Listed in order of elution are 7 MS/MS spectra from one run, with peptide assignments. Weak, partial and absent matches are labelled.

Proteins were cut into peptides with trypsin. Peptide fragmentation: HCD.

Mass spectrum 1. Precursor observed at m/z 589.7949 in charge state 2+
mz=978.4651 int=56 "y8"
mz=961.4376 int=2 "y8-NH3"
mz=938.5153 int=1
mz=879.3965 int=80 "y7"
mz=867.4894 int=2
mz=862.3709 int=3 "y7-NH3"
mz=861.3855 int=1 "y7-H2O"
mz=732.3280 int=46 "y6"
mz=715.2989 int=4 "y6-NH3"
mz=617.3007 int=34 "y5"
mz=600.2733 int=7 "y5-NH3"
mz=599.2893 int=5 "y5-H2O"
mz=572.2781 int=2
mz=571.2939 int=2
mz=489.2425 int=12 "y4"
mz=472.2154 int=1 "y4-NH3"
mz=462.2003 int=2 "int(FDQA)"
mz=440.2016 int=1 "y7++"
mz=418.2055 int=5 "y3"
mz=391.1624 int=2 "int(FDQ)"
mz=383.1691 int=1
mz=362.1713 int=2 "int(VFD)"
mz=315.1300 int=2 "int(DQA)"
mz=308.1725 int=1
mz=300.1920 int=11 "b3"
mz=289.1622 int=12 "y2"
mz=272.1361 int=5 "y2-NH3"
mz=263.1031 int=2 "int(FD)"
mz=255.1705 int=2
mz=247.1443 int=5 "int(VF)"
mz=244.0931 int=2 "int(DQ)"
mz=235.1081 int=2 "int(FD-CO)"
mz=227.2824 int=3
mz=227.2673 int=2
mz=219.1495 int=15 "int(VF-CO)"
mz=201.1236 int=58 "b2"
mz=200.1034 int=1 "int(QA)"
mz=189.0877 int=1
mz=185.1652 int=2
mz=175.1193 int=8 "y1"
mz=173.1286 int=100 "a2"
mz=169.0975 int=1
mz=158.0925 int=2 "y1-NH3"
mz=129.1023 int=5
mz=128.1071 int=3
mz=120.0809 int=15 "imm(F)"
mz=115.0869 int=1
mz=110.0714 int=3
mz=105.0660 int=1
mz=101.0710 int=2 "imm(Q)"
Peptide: SIVFDQAENR 0.99
Intensity explained: 94%

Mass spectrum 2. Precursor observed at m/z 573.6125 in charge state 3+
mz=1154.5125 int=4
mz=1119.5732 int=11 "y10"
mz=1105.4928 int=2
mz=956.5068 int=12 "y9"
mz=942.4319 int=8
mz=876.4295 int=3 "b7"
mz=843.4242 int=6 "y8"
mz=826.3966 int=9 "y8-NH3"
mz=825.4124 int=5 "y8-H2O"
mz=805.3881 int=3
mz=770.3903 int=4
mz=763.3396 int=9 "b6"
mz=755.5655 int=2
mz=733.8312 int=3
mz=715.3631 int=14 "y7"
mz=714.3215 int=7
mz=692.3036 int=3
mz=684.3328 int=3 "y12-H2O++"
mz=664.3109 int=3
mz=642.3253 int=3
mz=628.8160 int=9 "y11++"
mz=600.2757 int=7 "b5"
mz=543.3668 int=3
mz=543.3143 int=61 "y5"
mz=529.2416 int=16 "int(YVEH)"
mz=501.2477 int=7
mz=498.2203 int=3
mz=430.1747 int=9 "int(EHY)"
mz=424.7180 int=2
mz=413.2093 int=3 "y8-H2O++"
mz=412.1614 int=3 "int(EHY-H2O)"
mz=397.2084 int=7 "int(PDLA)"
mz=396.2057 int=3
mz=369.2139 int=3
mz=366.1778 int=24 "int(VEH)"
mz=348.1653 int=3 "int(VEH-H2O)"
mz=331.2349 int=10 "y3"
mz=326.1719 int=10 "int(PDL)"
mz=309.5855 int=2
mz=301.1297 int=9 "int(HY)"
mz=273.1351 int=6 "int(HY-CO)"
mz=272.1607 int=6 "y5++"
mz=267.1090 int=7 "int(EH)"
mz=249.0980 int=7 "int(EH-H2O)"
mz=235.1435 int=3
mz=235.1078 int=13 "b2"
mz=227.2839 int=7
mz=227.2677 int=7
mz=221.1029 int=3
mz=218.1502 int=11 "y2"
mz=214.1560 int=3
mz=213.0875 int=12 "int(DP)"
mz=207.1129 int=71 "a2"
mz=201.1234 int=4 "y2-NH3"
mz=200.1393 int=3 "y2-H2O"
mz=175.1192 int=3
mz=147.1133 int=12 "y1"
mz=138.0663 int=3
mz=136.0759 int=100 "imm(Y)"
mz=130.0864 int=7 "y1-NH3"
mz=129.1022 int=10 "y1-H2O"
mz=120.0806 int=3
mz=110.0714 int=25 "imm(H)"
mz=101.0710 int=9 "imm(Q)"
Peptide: AYVEHYIQGDPDLAK 0.90
Intensity explained: 85%

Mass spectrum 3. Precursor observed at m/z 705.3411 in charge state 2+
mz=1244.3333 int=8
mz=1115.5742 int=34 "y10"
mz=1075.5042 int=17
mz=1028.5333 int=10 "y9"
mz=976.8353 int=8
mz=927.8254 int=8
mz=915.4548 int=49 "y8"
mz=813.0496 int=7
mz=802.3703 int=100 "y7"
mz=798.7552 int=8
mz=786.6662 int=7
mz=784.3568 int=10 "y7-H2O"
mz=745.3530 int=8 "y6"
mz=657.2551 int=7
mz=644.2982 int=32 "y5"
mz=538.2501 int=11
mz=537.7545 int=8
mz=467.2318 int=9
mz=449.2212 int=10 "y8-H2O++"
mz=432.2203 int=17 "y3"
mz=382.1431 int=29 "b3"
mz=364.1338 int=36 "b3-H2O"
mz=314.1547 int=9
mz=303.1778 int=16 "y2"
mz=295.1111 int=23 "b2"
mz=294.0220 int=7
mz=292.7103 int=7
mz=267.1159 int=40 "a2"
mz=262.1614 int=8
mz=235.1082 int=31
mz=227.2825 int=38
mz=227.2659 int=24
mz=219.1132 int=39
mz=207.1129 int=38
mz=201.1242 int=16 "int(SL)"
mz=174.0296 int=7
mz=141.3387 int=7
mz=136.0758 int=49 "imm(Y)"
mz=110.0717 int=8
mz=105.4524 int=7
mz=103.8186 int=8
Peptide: YMSLIGTPDEQR 0.99
Intensity explained: 59%

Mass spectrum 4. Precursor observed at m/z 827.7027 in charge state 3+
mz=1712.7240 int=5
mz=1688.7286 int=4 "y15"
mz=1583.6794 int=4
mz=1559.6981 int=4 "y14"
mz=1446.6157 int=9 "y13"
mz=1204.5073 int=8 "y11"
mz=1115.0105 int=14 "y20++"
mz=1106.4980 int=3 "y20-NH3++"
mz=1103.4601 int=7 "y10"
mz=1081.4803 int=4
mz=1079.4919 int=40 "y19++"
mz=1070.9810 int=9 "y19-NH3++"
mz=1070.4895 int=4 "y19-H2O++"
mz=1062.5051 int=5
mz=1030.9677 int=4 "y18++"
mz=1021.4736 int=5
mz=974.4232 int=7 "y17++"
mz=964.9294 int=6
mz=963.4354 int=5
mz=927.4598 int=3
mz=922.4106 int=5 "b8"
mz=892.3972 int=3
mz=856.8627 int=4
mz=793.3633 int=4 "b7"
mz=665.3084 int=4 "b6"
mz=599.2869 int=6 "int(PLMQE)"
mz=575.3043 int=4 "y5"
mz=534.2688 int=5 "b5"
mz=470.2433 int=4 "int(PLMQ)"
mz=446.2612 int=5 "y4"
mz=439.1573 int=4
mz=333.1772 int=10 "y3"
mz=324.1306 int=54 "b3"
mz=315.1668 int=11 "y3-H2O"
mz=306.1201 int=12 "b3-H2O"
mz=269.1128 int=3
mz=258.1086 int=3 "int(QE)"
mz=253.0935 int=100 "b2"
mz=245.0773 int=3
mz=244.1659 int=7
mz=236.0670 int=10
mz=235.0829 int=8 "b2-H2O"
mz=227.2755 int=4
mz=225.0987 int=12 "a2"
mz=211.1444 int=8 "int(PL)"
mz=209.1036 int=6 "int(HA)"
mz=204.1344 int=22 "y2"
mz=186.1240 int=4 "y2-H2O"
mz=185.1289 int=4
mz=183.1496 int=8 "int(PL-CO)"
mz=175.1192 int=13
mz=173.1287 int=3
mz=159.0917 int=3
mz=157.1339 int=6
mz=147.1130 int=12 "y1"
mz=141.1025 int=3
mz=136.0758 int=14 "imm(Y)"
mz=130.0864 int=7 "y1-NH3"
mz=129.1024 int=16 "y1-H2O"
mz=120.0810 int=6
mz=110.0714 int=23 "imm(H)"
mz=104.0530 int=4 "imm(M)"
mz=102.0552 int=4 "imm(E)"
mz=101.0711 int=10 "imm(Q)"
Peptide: DHAPLMQEINQTGGYNDEIEGK + a sodium ion in place of a proton (+21.982 Da) (site open) 0.90

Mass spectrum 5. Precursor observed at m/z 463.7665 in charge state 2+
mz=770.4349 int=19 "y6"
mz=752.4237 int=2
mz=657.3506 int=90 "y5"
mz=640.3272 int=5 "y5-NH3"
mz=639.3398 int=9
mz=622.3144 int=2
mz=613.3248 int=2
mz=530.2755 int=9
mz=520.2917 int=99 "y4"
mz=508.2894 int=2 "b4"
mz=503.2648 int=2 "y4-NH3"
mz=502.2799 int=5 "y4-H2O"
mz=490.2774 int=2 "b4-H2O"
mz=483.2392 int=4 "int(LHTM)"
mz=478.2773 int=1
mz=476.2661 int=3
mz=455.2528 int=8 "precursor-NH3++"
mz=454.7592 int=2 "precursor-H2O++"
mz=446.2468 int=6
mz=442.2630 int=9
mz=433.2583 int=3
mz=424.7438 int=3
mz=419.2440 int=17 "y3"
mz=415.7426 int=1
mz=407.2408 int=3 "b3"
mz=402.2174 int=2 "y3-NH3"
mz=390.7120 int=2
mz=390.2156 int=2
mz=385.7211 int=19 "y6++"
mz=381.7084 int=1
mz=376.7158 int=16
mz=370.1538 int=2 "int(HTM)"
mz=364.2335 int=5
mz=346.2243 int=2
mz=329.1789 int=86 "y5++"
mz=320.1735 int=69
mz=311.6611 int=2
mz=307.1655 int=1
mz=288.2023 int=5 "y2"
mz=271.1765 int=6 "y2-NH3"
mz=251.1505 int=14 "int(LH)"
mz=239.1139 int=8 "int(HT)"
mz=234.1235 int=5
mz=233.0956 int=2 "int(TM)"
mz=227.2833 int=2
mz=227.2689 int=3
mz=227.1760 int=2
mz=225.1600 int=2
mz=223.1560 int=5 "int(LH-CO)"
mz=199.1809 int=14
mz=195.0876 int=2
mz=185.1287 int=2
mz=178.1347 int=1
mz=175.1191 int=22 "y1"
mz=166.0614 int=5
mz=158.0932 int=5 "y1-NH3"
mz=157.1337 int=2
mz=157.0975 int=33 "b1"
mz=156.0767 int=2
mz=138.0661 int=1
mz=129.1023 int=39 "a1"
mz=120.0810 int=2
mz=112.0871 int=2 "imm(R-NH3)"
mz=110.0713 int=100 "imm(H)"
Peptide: (+43.01)-LLHTMLR 0.90
Intensity explained: 76%

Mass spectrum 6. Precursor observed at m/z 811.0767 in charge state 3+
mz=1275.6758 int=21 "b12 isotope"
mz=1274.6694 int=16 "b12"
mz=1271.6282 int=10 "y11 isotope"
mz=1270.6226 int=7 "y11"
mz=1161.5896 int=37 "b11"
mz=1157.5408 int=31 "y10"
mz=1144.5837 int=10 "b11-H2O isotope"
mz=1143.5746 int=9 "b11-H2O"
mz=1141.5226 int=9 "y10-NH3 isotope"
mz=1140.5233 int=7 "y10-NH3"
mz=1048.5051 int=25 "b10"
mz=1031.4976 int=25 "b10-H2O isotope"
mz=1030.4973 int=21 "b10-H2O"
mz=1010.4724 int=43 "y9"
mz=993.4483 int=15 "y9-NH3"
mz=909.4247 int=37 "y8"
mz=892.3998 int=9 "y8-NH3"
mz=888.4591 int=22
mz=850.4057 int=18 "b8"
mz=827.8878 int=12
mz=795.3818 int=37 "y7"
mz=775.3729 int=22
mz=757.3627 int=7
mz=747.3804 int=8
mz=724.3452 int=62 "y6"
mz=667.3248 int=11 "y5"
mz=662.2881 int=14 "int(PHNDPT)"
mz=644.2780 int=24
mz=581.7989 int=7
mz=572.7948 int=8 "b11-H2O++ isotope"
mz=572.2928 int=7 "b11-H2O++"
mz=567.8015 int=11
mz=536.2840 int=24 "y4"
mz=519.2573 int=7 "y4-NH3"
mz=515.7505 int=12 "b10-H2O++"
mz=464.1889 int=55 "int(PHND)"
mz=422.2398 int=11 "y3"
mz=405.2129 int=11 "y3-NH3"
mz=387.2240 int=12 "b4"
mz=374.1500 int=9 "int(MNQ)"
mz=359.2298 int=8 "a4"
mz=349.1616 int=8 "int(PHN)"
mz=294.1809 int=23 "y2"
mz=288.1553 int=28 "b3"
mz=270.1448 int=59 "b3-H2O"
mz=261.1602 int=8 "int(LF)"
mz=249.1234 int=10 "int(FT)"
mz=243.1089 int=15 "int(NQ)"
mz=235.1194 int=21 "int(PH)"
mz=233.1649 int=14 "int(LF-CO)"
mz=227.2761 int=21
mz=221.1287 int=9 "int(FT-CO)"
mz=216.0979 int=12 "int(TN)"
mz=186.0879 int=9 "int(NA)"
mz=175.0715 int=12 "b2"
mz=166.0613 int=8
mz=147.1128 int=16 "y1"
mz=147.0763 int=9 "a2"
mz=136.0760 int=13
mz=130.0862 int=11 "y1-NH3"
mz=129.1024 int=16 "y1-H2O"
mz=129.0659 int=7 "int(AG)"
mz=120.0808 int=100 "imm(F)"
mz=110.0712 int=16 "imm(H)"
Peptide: SSLVPHNDPTLLFTNAGMNQFK 0.99
Intensity explained: 87%

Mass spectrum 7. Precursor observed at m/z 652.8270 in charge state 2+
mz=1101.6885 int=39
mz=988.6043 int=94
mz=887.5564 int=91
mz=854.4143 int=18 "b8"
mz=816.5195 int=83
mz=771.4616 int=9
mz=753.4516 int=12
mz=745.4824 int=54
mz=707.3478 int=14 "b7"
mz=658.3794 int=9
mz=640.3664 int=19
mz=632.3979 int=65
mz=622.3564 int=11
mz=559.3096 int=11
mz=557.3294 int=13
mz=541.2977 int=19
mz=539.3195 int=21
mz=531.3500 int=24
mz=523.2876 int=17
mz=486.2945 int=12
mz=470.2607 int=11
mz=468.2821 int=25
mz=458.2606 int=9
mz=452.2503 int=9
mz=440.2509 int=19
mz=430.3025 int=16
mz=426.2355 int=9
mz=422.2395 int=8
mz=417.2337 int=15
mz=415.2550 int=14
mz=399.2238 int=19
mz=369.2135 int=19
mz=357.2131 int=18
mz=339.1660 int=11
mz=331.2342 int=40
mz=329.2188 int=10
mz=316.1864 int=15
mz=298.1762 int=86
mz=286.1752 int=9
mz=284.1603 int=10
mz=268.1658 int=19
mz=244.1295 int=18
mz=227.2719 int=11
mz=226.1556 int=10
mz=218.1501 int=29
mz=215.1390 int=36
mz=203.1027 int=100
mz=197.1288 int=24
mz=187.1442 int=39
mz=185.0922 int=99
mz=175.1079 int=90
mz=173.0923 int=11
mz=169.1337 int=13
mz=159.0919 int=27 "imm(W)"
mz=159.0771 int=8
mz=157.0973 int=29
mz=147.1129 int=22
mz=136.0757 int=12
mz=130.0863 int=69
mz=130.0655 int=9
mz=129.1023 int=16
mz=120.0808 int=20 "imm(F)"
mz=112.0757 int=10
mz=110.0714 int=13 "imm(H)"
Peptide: HVAQAAEFWVF 0.30